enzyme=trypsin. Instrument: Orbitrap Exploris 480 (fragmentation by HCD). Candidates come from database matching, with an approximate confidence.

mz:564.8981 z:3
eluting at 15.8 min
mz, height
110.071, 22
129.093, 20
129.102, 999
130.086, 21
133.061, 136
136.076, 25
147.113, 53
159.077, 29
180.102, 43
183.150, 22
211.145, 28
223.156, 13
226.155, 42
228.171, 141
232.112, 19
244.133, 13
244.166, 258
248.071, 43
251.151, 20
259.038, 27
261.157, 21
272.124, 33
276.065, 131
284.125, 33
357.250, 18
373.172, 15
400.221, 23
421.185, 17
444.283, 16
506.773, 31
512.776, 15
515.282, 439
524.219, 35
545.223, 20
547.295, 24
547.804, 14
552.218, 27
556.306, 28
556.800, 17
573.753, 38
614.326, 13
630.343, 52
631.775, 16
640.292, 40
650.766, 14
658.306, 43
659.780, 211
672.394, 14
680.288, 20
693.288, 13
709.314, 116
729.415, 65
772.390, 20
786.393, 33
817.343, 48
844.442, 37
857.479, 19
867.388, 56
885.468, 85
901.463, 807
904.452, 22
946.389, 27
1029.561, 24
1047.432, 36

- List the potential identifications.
  1. DC[Carbamidomethyl]VGDVTEHQMC[Carbamidomethyl]NK (99%)

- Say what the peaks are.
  {"y1-H2O": 129.102, "y11^2": 659.780, "b2": 276.065, "y12^2": 709.314, "y1": 147.113, "y6": 817.343, "a2": 248.071, "y9^2": 573.753, "y8": 1047.432, "y8^2": 524.219, "y4": 552.218, "y7": 946.389, "immonium H": 110.071, "y2": 261.157, "y1-NH3": 130.086, "y5": 680.288, "y3": 421.185, "y11-H2O^2": 650.766, "y2-NH3": 244.133}
Further peaks fit a co-eluting peptide: VKGDVDASLPK/2 at m/z 564.82, with b2 228.171, y2 244.166, y3 357.250, b4 400.221, y4 444.283, y6 630.343, y7 729.415, y8 844.442, b9 885.468, y9 901.463, y10 1029.561